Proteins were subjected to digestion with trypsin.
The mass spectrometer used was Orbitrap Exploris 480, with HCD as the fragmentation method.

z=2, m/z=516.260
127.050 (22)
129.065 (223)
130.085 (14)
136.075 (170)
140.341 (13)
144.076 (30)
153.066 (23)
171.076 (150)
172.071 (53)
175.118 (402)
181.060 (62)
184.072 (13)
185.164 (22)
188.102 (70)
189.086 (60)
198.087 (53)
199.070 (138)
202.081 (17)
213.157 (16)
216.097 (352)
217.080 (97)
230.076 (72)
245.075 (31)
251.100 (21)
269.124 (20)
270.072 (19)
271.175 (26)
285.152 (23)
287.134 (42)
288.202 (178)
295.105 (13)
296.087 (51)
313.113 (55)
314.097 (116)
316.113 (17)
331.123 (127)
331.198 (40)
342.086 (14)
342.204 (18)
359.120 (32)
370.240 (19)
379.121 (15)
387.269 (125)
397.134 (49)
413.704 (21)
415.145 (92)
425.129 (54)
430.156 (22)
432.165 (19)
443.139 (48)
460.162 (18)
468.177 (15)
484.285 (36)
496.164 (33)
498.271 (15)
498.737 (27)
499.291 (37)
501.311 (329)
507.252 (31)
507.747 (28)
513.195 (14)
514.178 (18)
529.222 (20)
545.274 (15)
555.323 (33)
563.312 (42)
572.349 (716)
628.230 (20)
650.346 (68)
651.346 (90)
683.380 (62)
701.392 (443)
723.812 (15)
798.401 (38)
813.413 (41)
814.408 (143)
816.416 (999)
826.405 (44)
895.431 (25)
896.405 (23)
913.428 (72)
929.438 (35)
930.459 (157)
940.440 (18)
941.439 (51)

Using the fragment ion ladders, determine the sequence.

Precursor: m/z 516.260; charge: 2+; neutral mass: 1030.505 Da.

y ions, from the C-terminus, starting at water plus a proton (19.018):
y1 175.118: +156.100 = R
y2 288.202: +113.084 = L/I
y3 387.269: +99.067 = V
y4 501.311: +114.042 = N
y5 572.349: +71.038 = A
y6 701.392: +129.043 = E
y7 816.416: +115.024 = D
y8 930.459: +114.043 = N
Intact peptide (MH+) less the final y ion: 101.05 = T

b series, reading in from the N-terminus, initial value a proton (1.007):
b2 216.097: +215.090 = a mass that would fit N + T, or Q + S
b3 331.123: +115.026 = D
b4 460.162: +129.039 = E

Matched peptide: TNDEANVIR. Calculated mass: 1030.504 Da. The ladders do not distinguish L from I.

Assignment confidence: firm
Peak annotations: 816.416 (y7); 572.349 (y5); 701.392 (y6); 175.118 (y1); 216.097 (b2); 501.311 (y4); 288.202 (y2); 930.459 (y8); 199.070 (b2-NH3); 331.123 (b3); 387.269 (y3); 314.097 (b3-NH3); 217.080 (int. DE-CO); 913.428 (y8-NH3); 230.076 (int. ND); 188.102 (a2); 683.380 (y6-H2O); 313.113 (b3-H2O); 198.087 (b2-H2O); 443.139 (b4-NH3); 798.401 (y7-H2O); 484.285 (y4-NH3); 555.323 (y5-NH3); 359.120 (int. NDE); 245.075 (int. DE); 507.252 (p-H2O 2+); 507.747 (p-NH3 2+); 271.175 (y2-NH3); 285.152 (int. ANV); 430.156 (int. NDEA); 185.164 (int. VI-CO); 370.240 (y3-NH3); 460.162 (b4); 514.178 (b5-NH3); 202.081 (int. ND-CO); 316.113 (int. DEA); 213.157 (int. VI); 513.195 (b5-H2O)